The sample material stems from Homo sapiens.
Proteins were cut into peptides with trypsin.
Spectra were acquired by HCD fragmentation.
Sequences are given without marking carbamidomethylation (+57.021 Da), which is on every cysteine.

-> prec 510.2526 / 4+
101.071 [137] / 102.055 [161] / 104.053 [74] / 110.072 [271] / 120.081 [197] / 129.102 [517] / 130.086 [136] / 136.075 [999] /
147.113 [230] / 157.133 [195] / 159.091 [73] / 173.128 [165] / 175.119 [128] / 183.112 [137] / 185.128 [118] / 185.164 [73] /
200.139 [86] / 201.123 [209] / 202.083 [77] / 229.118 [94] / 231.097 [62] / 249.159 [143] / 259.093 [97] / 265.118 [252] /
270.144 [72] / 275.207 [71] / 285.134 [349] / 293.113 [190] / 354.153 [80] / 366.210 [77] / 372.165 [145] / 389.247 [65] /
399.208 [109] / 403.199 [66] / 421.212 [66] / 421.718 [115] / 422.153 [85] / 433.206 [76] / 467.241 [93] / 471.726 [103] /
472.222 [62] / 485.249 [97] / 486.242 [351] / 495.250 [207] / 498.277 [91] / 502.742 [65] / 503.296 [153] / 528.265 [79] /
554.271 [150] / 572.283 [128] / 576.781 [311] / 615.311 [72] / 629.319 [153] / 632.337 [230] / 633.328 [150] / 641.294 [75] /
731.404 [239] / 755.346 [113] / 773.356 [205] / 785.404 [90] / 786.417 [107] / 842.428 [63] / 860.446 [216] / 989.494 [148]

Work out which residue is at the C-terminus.
K, lysine.

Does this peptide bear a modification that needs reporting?
No reportable modification.

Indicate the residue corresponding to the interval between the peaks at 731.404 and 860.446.
Measured gap 129.042 versus residue mass 129.043: a match to glutamate (E).

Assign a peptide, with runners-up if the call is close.
FHSLSSNLYEEVENNKK [0.99]

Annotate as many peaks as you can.
102.055 [immonium E], 110.072 [immonium H], 120.081 [immonium F], 129.102 [y1-18], 130.086 [y1-17], 136.075 [immonium Y], 147.113 [y1], 173.128 [internal SL-28], 183.112 [internal SL-18], 201.123 [internal SL], 202.083 [internal SN], 229.118 [internal EV], 231.097 [internal EE-28], 259.093 [internal EE], 265.118 [internal YE-28], 275.207 [y2], 285.134 [b2], 293.113 [internal YE], 354.153 [b3-18], 366.210 [y6^2], 372.165 [b3], 389.247 [y3], 421.718 [y7-18^2], 422.153 [internal YEE], 467.241 [b4-18], 485.249 [b4], 486.242 [y8-18^2], 495.250 [y8^2], 503.296 [y4], 554.271 [b5-18], 572.283 [b5], 576.781 [y9^2], 615.311 [y5-17], 632.337 [y5], 633.328 [y10^2], 731.404 [y6], 755.346 [b7-18], 773.356 [b7], 842.428 [y7-18], 860.446 [y7], 989.494 [y8]

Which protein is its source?
Protein FAM81B (FAM81B, Q96LP2), residues 299 to 315.

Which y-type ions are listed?
y1, y2, y3, y4, y5, y6, y7, y8, y9 and y10.

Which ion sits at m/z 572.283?
The signal at m/z 572.283 corresponds to b5, namely the first 5 residues (FHSLS), charge 1+.